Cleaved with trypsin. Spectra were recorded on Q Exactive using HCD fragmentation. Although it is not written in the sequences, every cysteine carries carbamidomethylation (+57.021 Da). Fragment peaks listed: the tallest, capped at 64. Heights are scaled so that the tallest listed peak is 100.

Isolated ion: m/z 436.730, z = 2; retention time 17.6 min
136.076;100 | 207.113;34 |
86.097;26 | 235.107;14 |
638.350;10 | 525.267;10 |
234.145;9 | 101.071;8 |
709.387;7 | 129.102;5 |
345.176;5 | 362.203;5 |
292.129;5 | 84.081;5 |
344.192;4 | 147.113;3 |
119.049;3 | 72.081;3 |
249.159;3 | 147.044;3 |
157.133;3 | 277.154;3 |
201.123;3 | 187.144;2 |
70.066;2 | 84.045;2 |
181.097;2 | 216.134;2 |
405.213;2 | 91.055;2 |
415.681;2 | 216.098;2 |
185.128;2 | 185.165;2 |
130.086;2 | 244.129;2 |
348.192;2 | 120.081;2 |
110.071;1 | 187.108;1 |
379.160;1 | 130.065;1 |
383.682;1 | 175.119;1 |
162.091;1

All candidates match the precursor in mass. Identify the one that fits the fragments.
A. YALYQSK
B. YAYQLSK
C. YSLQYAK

(A)

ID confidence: 99%
Labelled peaks: 84.045 Imm-Q-NH3, 84.081 Imm-K-NH3, 86.097 Imm-L/I, 101.071 Imm-Q, 129.102 y1-H2O, 130.086 y1-NH3, 136.076 Imm-Y, 147.113 y1, 157.133 internal AL-CO, 185.128 internal AL, 207.113 a2, 216.098 internal QS, 216.134 y2-H2O, 234.145 y2, 235.107 b2, 249.159 internal LY-CO, 277.154 internal LY, 292.129 internal YQ, 344.192 y3-H2O, 345.176 y3-NH3, 348.192 b3, 362.203 y3, 379.160 internal YQS, 405.213 internal LYQ, 525.267 y4, 638.350 y5, 709.387 y6